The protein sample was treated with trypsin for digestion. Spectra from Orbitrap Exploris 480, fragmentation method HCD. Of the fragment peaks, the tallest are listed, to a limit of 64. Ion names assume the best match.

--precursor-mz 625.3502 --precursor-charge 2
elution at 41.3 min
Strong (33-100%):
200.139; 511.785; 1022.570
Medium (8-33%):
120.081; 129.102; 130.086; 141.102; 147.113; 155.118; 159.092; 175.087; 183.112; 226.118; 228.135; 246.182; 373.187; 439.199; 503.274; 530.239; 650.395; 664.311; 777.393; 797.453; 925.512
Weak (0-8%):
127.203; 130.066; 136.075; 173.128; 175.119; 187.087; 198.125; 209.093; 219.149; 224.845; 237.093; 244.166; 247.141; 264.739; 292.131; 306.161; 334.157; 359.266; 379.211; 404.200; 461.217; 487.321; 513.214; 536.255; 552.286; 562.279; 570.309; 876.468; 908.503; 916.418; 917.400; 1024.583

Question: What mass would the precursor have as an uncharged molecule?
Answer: Evaluating 2 × (m/z − 1.00728) gives 1248.686 Da.

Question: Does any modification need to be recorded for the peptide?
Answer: No.

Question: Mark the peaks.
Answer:
  120.081 immonium F
  129.102 y1-H2O
  130.086 y1-NH3
  136.075 immonium Y
  147.113 y1
  198.125 PQ-CO internal
  200.139 a2
  226.118 PQ internal
  228.135 b2
  246.182 y2
  292.131 YQ internal
  359.266 y3
  373.187 PQF internal
  439.199 QFY internal
  487.321 y4
  503.274 y8-NH3 2+
  511.785 y8 2+
  536.255 PQFY internal
  552.286 FYQI internal
  650.395 y5
  664.311 PQFYQ internal
  777.393 PQFYQI internal
  797.453 y6
  908.503 y7-NH3
  925.512 y7
  1022.570 y8

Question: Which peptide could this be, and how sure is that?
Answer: NLPQFYQIVK - high, 99%

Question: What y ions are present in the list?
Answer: y1, y2, y3, y4, y5, y6, y7 and y8.